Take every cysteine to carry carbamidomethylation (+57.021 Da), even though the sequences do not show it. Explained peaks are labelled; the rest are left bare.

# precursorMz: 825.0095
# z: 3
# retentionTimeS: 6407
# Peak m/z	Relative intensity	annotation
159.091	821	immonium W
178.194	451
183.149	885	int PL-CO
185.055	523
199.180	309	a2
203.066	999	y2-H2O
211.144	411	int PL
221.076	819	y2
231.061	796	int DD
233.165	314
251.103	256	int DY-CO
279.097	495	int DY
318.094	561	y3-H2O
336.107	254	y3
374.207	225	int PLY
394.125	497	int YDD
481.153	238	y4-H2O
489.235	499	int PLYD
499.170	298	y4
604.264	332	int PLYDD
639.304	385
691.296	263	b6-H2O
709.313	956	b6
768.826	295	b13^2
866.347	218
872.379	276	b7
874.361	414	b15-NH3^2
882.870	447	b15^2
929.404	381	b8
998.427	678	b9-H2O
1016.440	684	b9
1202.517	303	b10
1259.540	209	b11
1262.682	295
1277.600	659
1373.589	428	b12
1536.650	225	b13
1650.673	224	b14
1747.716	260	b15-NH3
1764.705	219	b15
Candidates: {"LLDDHDYGSWGNYNNPLYDDS": 0.99}
Molecular formula: C109H145N27O40
Precursor mass error: -3.0 ppm
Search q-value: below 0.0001
Protein: Prostate androgen-regulated mucin-like protein 1 (PARM1, Q6UWI2)
Residues: 290-310
Organism: Homo sapiens
Observed mass: 2472.007 Da

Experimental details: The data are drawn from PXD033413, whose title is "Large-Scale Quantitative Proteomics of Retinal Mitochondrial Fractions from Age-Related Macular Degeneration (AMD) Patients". The material is from Homo sapiens. Experimental condition: material: retinal pigment epithelium, organelle-enriched fraction; clinical group: no AMD (Minnesota Grading System stage 1). Digestion of the proteins employed trypsin. Instrument used: Orbitrap Fusion Lumos.